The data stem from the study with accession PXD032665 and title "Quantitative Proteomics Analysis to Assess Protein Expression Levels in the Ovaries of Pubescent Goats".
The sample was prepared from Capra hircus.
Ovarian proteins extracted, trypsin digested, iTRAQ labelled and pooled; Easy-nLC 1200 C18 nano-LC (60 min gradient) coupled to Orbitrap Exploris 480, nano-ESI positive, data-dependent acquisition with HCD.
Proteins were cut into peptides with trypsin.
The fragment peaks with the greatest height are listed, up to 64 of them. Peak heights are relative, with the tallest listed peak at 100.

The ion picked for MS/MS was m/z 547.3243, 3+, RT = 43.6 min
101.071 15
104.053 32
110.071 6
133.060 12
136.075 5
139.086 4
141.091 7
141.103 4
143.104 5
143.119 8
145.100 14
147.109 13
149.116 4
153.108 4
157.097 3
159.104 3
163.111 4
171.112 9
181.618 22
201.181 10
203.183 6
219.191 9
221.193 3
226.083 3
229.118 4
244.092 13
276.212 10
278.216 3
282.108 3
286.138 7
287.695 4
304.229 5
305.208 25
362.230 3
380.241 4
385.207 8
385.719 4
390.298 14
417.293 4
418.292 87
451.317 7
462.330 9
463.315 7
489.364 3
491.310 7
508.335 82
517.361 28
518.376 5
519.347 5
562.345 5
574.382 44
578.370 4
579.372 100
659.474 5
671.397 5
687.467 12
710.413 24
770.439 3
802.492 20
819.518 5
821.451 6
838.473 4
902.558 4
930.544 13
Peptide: no reliable match